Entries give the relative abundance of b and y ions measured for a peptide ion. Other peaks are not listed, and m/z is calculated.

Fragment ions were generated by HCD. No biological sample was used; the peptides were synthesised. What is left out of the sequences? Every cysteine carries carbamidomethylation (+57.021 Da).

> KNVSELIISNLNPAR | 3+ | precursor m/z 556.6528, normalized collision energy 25
172.108 2 "y3^2+"
175.119 11 "y1"
229.130 1 "y4^2+"
246.156 1 "y2"
285.672 4 "y5^2+"
336.190 4 "b6^2+"
342.214 3 "b3"
342.693 5 "y6^2+"
343.209 50 "y3"
386.209 12 "y7^2+"
392.732 19 "b7^2+"
442.751 26 "y8^2+"
449.274 20 "b8^2+"
457.252 75 "y4"
492.790 13 "b9^2+"
549.811 7 "b10^2+"
558.288 12 "b5"
570.336 37 "y5"
606.353 13 "b11^2+"
671.372 63 "b6"
684.379 35 "y6"
771.411 78 "y7"
784.456 100 "b7"
884.495 25 "y8"
897.540 17 "b8"
984.572 3 "b9"
1098.615 9 "b10"

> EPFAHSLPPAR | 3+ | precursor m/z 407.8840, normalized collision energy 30
172.108 2 "y3^2+"
175.119 30 "y1"
220.634 31 "y4^2+"
246.156 5 "y2"
343.209 78 "y3"
389.222 13 "y7^2+"
424.741 4 "y8^2+"
440.262 100 "y4"
488.748 3 "b9^2+"
524.267 3 "b10^2+"
546.801 1 "y10^2+"
553.346 7 "y5"
640.378 23 "y6"
777.437 3 "y7"

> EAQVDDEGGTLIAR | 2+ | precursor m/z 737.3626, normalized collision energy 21
175.119 25 "y1"
246.156 71 "y2"
329.146 53 "b3"
359.240 20 "y3"
428.214 15 "b4"
472.324 14 "y4"
543.241 18 "b5"
630.393 19 "y6"
637.323 51 "y12^2+"
687.415 49 "y7"
787.310 13 "b7"
816.457 20 "y8"
931.484 38 "y9"
1046.511 100 "y10"
1145.580 47 "y11"

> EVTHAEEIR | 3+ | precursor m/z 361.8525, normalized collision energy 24
175.119 41 "y1"
288.203 45 "y2"
377.696 55 "y6^2+"
417.246 36 "y3"
428.220 100 "y7^2+"
477.754 11 "y8^2+"
546.288 14 "y4"
617.325 57 "y5"

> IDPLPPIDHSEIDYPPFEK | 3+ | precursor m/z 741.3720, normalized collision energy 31
147.113 5 "y1"
229.118 12 "b2"
276.155 2 "y2"
309.168 1 "y5^2+"
326.171 14 "b3"
423.224 8 "y3"
439.255 3 "b4"
520.277 4 "y4"
607.806 1 "b11^2+"
617.329 24 "y5"
681.322 2 "y11^2+"
738.836 1 "y12^2+"
780.393 14 "y6"
795.378 1 "y13^2+"
843.904 11 "y14^2+"
892.430 100 "y15^2+"
895.420 4 "y7"
948.973 4 "y16^2+"
997.499 4 "y17^2+"
1008.504 3 "y8"
1214.605 2 "b11"
1224.578 2 "y10"
1361.637 3 "y11"
1476.664 1 "y12"

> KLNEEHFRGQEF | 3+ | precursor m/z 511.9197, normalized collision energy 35
166.086 100 "y1"
242.186 6 "b2"
295.129 3 "y2"
356.229 2 "b3"
376.190 6 "b6^2+"
423.187 1 "y3"
449.725 1 "b7^2+"
460.722 15 "y7^2+"
480.209 1 "y4"
485.272 4 "b4"
525.244 4 "y8^2+"
527.775 2 "b8^2+"
556.286 15 "b9^2+"
589.765 3 "y9^2+"
614.314 5 "b5"
620.315 16 "b10^2+"
636.310 13 "y5"
646.786 14 "y10^2+"
684.836 13 "b11^2+"
703.328 18 "y11^2+"
751.373 2 "b6"
783.378 26 "y6"
898.442 1 "b7"
920.437 11 "y7"
1049.480 2 "y8"

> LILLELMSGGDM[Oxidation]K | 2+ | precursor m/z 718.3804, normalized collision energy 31
147.113 5 "y1"
227.175 100 "b2"
294.148 20 "y2"
340.259 44 "b3"
409.175 4 "y3"
453.344 6 "b4"
466.197 5 "y4"
523.218 21 "y5"
582.386 11 "b5"
610.250 31 "y6"
695.470 3 "b6"
741.291 33 "y7"
854.375 36 "y8"
983.417 41 "y9"
1096.501 34 "y10"
1209.585 35 "y11"
1322.669 2 "y12"